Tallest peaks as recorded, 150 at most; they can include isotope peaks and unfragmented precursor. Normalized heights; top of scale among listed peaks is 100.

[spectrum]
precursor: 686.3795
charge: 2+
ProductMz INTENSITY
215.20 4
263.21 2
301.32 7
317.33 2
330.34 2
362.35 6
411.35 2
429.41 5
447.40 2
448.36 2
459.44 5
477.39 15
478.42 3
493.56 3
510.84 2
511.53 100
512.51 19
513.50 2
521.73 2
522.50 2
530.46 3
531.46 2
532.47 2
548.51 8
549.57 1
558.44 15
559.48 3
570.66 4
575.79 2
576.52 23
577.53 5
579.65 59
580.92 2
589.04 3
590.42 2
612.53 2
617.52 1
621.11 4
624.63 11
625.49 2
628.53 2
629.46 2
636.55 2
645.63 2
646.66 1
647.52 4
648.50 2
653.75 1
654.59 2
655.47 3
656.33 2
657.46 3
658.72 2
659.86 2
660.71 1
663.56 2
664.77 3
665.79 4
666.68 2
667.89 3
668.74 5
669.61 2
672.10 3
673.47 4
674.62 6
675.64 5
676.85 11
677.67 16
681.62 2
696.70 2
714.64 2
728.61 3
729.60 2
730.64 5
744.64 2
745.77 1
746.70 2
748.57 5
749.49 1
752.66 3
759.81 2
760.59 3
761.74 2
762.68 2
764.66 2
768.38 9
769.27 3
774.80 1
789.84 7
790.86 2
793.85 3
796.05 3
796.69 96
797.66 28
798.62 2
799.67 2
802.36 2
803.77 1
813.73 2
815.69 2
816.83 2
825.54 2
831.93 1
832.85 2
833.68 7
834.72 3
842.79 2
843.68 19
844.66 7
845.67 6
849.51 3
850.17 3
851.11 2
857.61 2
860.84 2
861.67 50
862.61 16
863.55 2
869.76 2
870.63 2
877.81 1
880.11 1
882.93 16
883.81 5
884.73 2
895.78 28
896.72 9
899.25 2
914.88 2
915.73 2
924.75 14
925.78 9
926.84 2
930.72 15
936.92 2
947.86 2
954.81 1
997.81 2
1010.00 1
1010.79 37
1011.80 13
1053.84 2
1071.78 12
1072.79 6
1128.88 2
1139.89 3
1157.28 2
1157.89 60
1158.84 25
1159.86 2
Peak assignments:
mz,ion
511.53,y5+
796.69,y8+
1157.89,y11+
579.65,y11++
861.67,b8+
1010.79,y10+
895.78,y9+
797.66,y8+ iso1
1158.84,y11+ iso1
576.52,b5+
512.51,y5+ iso1
843.68,b8-H2O+
862.61,b8+ iso1
677.67,prec-H2O++
477.39,b4+
930.72,a9+
558.44,b5-H2O+
1011.80,y10+ iso1
1071.78,b10+
624.63,y6+
896.72,y9+ iso1
548.51,a5+
844.66,b8-H2O+ iso1
833.68,a8+
301.32,y3+
362.35,b3+
1072.79,b10+ iso1
748.57,b7+
730.64,b7-H2O+
577.53,b5+ iso1
459.44,b4-H2O+
673.47,b6-H2O+
478.42,b4+ iso1
1139.89,y11-H2O+
493.56,y5-H2O+
625.49,y6+ iso1
749.49,b7+ iso1
Hits:
* TLFDVDGIPIGPK (0.99)
Mods: none; Molecular formula: C64H102N14O19; Calculated monoisotopic mass: 1370.7446 Da; Backbone bonds with an ion: 7 of 12; Organism: Selaginella moellendorffii; Precursor neutral mass: 1370.744 Da; Stretches of unproven order: T1-L2, D6-G7, P9-I10, G11-K13

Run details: Species: Selaginella moellendorffii. Recorded for this sample: run type: fraction series; material: green tissue; extract: native protein extract, size exclusion chromatography; fraction: SEC fraction 26. Proteins were proteolysed with trypsin. Mass spectrometer used: Orbitrap Fusion Lumos. Fragment tolerance: 0.5 m/z.